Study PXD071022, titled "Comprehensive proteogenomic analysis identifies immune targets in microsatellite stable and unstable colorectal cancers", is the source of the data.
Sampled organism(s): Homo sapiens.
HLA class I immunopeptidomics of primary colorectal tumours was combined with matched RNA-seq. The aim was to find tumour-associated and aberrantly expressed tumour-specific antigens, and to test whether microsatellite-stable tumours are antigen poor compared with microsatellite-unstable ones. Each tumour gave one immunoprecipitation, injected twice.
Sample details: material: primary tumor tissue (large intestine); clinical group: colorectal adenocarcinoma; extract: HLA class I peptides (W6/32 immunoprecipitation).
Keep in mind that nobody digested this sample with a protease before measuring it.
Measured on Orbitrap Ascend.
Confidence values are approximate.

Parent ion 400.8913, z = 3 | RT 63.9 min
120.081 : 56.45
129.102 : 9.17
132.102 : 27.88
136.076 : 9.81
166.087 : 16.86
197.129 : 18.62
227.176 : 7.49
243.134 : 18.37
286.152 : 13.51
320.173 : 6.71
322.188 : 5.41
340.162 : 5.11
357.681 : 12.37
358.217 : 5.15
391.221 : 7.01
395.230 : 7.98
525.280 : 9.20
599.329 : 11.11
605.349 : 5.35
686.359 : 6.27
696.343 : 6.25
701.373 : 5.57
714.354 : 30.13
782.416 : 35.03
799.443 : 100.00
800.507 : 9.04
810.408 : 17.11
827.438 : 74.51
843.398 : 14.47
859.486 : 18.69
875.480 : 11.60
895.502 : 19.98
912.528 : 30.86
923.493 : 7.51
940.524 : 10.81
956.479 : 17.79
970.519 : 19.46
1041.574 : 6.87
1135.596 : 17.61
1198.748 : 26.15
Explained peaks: 132.102 -> y1; 243.134 -> y2-H2O; 286.152 -> b2; 357.681 -> b6²⁺; 686.359 -> a6; 696.343 -> b6-H2O; 714.354 -> b6; 799.443 -> a7; 810.408 -> b7-NH3; 827.438 -> b7; 912.528 -> a8; 923.493 -> b8-NH3; 940.524 -> b8
Rank 1: REKGNEILEL, probable
Elemental formula: C51H89N15O18
Error: +0.9 ppm
Bond coverage: 5 of 9
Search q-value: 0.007
Protein's organism: Homo sapiens
Precursor neutral mass: 1199.652 Da
Residues the ladder does not order: R1-E2, K3-E6